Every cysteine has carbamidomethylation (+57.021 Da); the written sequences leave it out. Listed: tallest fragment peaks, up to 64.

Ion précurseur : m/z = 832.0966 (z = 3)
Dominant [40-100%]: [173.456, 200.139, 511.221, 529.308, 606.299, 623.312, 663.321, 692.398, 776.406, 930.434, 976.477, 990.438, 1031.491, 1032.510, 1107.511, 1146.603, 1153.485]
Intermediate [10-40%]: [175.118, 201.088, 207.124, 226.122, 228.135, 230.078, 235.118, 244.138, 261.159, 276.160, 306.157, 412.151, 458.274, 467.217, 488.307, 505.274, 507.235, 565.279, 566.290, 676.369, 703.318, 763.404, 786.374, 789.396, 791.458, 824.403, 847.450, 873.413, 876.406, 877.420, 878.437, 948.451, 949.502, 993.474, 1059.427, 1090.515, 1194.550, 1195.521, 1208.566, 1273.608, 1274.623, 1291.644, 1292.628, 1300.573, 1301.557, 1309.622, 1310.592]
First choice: [Delta:H(2)C(2)]-AHASNVGIAENIGNGNSAVGFLVEK (0.85)
PTMs: an acetaldehyde adduct on the N-terminus
Calculated monoisotopic mass: 2493.2612 Da
Matched intensity: 27%
Backbone bonds with an ion: 14 of 24
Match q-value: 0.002
Species: Fusobacterium nucleatum
Neutral mass: 2493.268 Da
Stretches of unproven order: A1-H2, S4-N5, G13-A18, G20-F21, L22-V23, E24-K25
Peak identities: {"a2": 207.12, "internal AVG": 228.14, "b2": 235.12, "y2": 276.16, "b3": 306.16, "y4": 488.31, "b5": 507.24, "b6": 606.30, "b7": 663.32, "y6": 692.40, "b8": 776.41, "y7": 791.46, "b9": 847.45, "b10": 976.48, "b11": 1090.52, "y13-NH3": 1274.62, "y13": 1291.64}

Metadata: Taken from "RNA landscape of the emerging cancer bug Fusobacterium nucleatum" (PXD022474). The origin of the sample is Fusobacterium nucleatum subsp. nucleatum ATCC 23726. Sample conditions: strain: ATCC 23726. The digesting enzyme was trypsin. Acquisition details: instrument Orbitrap Fusion, fragmentation HCD.